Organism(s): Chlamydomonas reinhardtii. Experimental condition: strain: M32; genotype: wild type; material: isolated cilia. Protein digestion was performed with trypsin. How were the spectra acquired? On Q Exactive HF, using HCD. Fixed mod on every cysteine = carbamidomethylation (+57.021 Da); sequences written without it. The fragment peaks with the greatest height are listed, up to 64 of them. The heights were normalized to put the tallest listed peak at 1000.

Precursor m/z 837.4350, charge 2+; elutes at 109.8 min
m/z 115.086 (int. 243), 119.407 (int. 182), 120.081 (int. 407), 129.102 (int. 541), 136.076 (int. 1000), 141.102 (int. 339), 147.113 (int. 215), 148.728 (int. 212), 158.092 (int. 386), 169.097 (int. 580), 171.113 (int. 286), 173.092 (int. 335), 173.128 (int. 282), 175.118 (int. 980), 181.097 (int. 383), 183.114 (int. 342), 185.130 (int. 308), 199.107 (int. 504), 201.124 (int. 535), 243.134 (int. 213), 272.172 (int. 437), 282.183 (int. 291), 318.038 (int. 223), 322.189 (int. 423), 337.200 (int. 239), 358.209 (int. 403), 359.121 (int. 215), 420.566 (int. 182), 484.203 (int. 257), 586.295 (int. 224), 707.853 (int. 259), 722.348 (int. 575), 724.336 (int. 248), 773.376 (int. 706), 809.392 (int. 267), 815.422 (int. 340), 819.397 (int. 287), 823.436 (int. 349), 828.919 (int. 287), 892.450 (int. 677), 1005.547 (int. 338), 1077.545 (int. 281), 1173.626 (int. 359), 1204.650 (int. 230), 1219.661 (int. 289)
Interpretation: ATVDNPAIAVSPSEFR
Certainty: 0.90
Modified residues: none
Intensity explained: 32%
Source protein: Deleted in lung and esophageal cancer protein 1 Ig-like domain-containing protein (CHLRE_06g296850v5, A0A2K3DQM4)
Protein positions: 827-842
Species: Chlamydomonas reinhardtii
Neutral mass: 1672.855 Da
Stretches of unproven order: A1-T2, V3-N5, P6-A7, A9-V10, S11-E14
Annotated peaks:
175.118 → y1
322.189 → y2
722.348 → y6
892.450 → y8
1005.547 → y9
1173.626 → y11
173.092 → b2
158.092 → y1-17
484.203 → b5-17
828.919 → p-17(2+)
282.183 → PAI internal
120.081 → imm(F)